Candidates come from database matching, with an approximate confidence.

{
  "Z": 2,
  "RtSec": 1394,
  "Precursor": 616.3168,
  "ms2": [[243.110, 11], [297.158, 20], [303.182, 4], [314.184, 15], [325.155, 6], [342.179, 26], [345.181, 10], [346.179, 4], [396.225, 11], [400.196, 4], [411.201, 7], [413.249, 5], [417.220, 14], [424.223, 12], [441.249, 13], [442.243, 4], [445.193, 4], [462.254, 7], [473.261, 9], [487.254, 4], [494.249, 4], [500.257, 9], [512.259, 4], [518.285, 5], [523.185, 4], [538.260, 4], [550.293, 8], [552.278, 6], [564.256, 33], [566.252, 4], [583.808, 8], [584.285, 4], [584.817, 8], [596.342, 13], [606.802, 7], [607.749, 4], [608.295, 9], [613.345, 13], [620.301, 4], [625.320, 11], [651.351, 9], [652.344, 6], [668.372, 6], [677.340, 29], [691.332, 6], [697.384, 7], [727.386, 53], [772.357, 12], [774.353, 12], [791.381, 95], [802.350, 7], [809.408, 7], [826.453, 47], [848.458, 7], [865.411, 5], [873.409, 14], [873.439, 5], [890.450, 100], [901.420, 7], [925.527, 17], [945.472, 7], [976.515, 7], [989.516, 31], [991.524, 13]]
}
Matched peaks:
| m/z | ion |
|---|---|
| 303.182 | y2 +QR |
| 417.220 | y3 +N |
| 564.256 | y4 +M[Oxidation] |
| 677.340 | y5 +L |
| 791.381 | y6 +N |
| 890.450 | y7 +V |
| 989.516 | y8 +V |
| 243.110 | b3 +GGQ |
| 342.179 | b4 +V |
| 441.249 | b5 +V |
| 668.372 | b7 +NL |
| 400.196 | y3-NH3 |
| 500.257 | y4-CH4SO |
| 613.345 | y5-CH4SO |
| 727.386 | y6-CH4SO |
| 774.353 | y6-NH3 |
| 826.453 | y7-CH4SO |
| 925.527 | y8-CH4SO |
| 325.155 | b4-NH3 |
| 424.223 | b5-NH3 |
| 538.260 | b6-NH3 |
| 651.351 | b7-NH3 |
| 314.184 | a4 |
| 413.249 | a5 |
Suggested sequence: GGQVVNLM[Oxidation]NQR (prob. 0.99)
Mods: oxidation on M8; Chemical formula: C49H86N18O17S; Calculated monoisotopic mass: 1230.6139 Da; Bond coverage: 7 of 10; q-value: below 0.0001; Protein match: AP2-associated protein kinase 1 (AAK1, Q2M2I8); Residues: 131-141

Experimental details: The sample derives from Homo sapiens. Recorded for this sample: material: cerebral cortex; clinical group: chronic traumatic encephalopathy; extract: sarkosyl-insoluble fraction. The protein sample was treated with trypsin for digestion. The experiment used timsTOF Pro as its mass spectrometer.